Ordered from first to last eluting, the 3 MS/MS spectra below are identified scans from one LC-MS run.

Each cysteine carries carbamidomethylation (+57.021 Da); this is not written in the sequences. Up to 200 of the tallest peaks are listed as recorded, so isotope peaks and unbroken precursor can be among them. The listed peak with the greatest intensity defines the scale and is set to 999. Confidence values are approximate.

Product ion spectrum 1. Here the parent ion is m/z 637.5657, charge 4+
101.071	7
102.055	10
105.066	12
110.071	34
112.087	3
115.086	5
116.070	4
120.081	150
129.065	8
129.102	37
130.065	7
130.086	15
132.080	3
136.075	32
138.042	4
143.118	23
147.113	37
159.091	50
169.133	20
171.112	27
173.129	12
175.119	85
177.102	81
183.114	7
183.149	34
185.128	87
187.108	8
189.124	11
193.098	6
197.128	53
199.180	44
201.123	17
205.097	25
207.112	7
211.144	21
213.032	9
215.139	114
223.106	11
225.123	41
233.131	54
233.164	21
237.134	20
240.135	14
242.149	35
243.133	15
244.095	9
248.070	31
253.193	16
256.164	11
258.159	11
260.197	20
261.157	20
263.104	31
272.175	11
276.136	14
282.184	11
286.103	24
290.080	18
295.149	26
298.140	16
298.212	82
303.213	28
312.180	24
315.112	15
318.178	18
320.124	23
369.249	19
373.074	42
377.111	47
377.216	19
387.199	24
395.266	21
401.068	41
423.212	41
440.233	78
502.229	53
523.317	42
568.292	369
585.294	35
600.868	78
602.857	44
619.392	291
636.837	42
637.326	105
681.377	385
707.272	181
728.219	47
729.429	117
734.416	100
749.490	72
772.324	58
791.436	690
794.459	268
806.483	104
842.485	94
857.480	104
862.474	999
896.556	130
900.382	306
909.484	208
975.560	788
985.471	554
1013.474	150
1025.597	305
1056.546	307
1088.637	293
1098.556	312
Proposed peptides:
1. ELGFDSLWVHSGYFDIIQQHR, probability 0.90
Calculated mass: 2546.2343 Da; Explained intensity: 24%
Peak identities:
- 175.119: y1
- 312.180: y2
- 440.233: y3
- 568.292: y4
- 681.377: y5
- 794.459: y6
- 909.484: y7
- 1056.546: y8
- 243.133: b2
- 295.149: y2-NH3
- 423.212: y3-NH3
- 276.136: y4-NH3^2
- 225.123: b2-H2O
- 102.055: a1
- 215.139: a2
- 318.178: internal-LGF
- 320.124: internal-GFD
- 387.199: internal-SLW
- 502.229: internal-DSLW
- 101.071: imm(Q)
- 110.071: imm(H)
- 112.087: imm(R-NH3)
- 120.081: imm(F)
- 136.075: imm(Y)
- 159.091: imm(W)

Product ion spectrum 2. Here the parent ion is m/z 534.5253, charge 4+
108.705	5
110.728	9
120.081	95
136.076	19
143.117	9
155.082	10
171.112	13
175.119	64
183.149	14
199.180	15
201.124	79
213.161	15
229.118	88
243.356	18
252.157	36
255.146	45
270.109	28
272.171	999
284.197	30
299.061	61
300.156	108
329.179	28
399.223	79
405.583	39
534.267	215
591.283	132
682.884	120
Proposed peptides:
1. DLAVIAINSADTAAAFGFDPR, probability 0.90
Calculated mass: 2134.0695 Da; Explained intensity: 74%
Peak identities:
- 175.119: y1
- 272.171: y2
- 591.283: y5
- 229.118: b2
- 300.156: b3
- 399.223: b4
- 255.146: y2-NH3
- 201.124: a2
- 143.117: internal-AV-CO
- 171.112: internal-AV
- 213.161: internal-VI
- 284.197: internal-LAV
- 120.081: imm(F)

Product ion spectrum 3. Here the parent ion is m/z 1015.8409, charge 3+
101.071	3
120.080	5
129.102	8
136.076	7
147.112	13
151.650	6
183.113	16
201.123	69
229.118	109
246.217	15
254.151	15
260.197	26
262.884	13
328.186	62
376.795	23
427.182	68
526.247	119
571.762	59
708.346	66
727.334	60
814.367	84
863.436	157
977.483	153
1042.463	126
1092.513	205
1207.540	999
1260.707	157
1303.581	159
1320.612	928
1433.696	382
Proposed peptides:
1. DLVSSNPEEAVSILSAIIDDNTSNSDVLK, probability 0.90
Calculated mass: 3044.5037 Da; Explained intensity: 89%
Peak identities:
- 147.112: y1
- 260.197: y2
- 863.436: y8
- 977.483: y9
- 1092.513: y10
- 1207.540: y11
- 1320.612: y12
- 1433.696: y13
- 229.118: b2
- 328.186: b3
- 1042.463: b10
- 129.102: y1-H2O
- 1303.581: y12-NH3
- 708.346: y13-H2O^2
- 201.123: a2
- 427.182: internal-PEEA
- 526.247: internal-PEEAV

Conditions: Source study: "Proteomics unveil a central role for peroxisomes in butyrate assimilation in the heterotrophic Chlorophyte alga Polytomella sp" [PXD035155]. The sample derives from Polytomella sp. SAG 198.80. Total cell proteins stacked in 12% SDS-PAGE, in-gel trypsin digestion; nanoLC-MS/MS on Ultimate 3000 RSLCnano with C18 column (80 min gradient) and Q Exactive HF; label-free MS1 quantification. Conditions of this sample: strain: SAG 198.80; material: cells; medium: HBP medium with butyrate (1 gC/L); time: exponential growth phase. Proteolysis: trypsin. Instrument = Q Exactive HF.